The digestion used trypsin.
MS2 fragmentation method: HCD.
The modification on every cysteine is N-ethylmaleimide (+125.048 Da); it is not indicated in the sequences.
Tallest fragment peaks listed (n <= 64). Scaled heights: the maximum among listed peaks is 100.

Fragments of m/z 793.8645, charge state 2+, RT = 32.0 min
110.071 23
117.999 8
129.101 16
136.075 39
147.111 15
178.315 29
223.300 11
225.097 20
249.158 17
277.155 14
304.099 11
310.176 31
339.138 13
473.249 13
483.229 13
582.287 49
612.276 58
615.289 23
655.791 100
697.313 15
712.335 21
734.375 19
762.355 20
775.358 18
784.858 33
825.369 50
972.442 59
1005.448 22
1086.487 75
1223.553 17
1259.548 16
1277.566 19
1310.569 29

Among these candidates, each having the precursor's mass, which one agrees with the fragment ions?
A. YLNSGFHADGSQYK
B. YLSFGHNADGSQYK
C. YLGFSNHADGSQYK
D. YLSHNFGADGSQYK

D, YLSHNFGADGSQYK.

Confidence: almost certain, 99%
Fragment annotation: imm. H at 110.071 | y1-H2O at 129.101 | imm. Y at 136.075 | y1 at 147.111 | internal SH at 225.097 | a2 at 249.158 | b2 at 277.155 | y2 at 310.176 | internal SHN at 339.138 | b4-H2O at 483.229 | y5 at 582.287 | y11++ at 612.276 | b5 at 615.289 | y12++ at 655.791 | y6 at 697.313 | y13++ at 712.335 | b6 at 762.355 | parent-H2O++ at 784.858 | y8 at 825.369 | y9 at 972.442 | b9 at 1005.448 | y10 at 1086.487 | y11 at 1223.553 | b12-H2O at 1259.548 | b12 at 1277.566 | y12 at 1310.569